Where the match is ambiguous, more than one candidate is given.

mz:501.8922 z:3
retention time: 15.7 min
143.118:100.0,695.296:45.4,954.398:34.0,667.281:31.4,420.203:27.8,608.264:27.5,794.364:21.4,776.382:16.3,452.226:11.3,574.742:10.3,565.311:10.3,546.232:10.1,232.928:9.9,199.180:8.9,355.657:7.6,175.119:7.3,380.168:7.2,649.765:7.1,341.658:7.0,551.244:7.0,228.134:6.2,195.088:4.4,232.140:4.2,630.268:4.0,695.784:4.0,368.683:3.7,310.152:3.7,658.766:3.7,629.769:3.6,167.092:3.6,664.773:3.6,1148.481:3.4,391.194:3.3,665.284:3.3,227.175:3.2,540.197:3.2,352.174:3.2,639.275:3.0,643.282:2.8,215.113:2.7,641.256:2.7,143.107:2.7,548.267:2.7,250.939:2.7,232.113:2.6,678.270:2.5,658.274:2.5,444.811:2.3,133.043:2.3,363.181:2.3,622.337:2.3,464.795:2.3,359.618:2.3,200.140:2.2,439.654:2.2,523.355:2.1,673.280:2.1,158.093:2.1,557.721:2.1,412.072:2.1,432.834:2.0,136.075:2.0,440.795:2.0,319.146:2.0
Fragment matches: 133.043 [imm. C(cam)], 143.118 [a1], 158.093 [y1-NH3], 167.092 [int(GH-CO)], 175.119 [y1], 195.088 [int(GH)], 200.140 [a2], 215.113 [y2-NH3], 228.134 [b2], 232.140 [y2], 355.657 [b6++], 363.181 [y3], 380.168 [int(GQGH)], 420.203 [y4], 546.232 [y10++], 551.244 [y5], 574.742 [y11++], 608.264 [y6], 629.769 [y12-H2O++], 630.268 [y12-H2O++ isotope], 658.274 [y13-H2O++], 658.766 [y13-NH3++], 665.284 [b13++], 667.281 [y13++], 678.270 [y7-NH3], 695.296 [y7], 794.364 [y8], 954.398 [y9], 1148.481 [y11]
Putative peptide: [Carbamidomethyl]-IGQGHC[Carbamidomethyl]VSGMGMGR
Estimated confidence: favoured, 70%
Precursor neutral mass: 1502.655 Da

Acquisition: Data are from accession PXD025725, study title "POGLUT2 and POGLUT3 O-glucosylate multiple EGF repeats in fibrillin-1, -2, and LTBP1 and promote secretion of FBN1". Sample origin: Homo sapiens. Experimental condition: strain: HEK293T; material: recombinant protein purified from conditioned medium; genotype: wild type; protein: FBN1 C-terminal fragment. The digest was prepared with trypsin. Mass spectrometer Q Exactive, fragmentation HCD.